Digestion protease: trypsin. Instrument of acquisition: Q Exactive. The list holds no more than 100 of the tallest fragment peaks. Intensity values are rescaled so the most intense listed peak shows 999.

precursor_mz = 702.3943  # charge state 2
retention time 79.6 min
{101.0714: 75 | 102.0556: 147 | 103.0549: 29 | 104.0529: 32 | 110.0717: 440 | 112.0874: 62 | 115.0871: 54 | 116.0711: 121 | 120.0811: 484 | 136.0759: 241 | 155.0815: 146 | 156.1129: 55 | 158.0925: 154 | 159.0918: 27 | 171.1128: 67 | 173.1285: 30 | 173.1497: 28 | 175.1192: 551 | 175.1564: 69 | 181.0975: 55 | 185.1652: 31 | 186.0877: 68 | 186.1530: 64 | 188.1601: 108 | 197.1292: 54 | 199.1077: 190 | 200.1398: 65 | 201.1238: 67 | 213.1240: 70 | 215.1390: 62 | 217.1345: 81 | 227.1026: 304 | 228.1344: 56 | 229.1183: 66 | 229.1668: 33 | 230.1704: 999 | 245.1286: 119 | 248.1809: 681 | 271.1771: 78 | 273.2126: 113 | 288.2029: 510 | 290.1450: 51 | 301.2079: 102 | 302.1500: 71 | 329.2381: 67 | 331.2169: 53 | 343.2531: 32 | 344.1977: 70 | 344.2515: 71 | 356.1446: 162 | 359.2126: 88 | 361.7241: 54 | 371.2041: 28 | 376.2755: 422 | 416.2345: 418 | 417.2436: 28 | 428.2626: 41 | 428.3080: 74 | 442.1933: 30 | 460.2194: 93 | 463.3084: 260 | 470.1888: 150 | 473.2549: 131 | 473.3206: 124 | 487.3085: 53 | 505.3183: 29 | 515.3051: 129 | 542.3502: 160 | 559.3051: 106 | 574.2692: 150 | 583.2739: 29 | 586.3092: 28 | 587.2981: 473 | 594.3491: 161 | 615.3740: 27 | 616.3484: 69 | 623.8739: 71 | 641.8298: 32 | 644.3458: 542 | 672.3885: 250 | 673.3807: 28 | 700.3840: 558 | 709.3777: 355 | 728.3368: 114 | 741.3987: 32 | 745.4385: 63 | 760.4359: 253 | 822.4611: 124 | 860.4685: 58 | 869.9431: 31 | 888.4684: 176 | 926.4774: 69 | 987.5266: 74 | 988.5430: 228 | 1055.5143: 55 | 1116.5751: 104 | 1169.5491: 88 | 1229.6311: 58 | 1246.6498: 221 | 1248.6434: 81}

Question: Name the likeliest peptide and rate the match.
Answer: [TMT6plex]-ADVEPFVELR
ID confidence: 99%
Alternatives: none in contention

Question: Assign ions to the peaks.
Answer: y1 (175.1192), y2 (288.2029), y3 (417.2436), y6 (760.4359), y8 (988.5430), b1 (301.2079), b2 (416.2345), b3 (515.3051), b4 (644.3458), b5 (741.3987), b6 (888.4684), b7 (987.5266), b8 (1116.5751), y1-NH3 (158.0925), y2-NH3 (271.1771), a1 (273.2126), a3 (487.3085), a4 (616.3484), a6 (860.4685), internal PFV (344.1977), Imm-E (102.0556), Imm-R-NH3 (112.0874), Imm-F (120.0811), cleaved tag (230.1704)

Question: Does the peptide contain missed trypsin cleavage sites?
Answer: No.

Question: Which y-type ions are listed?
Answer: y1, y2, y3, y6 and y8.

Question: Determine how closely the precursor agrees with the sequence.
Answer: The error is +5.8 ppm relative to the theoretical m/z of 702.3902.